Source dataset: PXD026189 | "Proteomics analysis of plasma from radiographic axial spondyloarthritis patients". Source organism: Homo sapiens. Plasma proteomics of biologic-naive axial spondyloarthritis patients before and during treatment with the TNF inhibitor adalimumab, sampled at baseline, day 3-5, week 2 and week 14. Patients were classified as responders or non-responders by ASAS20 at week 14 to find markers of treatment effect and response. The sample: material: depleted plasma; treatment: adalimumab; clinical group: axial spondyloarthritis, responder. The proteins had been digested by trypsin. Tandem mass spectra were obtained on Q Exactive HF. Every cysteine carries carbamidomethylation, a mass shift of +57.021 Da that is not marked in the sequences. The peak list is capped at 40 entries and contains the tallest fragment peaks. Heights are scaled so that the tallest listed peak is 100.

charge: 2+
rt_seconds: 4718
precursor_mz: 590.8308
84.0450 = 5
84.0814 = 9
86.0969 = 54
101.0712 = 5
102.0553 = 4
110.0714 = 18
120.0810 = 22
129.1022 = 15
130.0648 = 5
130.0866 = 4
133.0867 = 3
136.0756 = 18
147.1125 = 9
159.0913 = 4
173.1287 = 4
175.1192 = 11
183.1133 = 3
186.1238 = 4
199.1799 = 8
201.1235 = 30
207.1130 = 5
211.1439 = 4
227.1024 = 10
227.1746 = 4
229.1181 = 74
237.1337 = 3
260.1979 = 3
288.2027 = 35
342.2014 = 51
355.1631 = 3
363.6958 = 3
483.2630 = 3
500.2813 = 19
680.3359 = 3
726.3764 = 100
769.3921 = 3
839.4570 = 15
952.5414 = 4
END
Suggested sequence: DLLLPQ[Deamidated]PDLR
Probability: 98%
Mods: deamidation on Q6 | Elemental formula: C53H89N13O17 | Monoisotopic mass: 1179.6499 Da | Bonds covered: 6 of 9 | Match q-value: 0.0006 | From protein: Leucine-rich alpha-2-glycoprotein (LRG1, P02750) | Residues the ladder does not order: D1-L2, P5-Q6, P7-D8
Peak annotations: {"y6": 726.38, "b2": 229.12, "immonium L/I": 86.10, "b3": 342.20, "y2": 288.20, "a2": 201.12, "y4": 500.28, "y7": 839.46, "y1": 175.12, "internal PQ[Deamidated]": 227.10, "internal LL-CO": 199.18, "y8": 952.54, "internal LP": 211.14, "internal LL": 227.17, "y6(2+)": 363.70}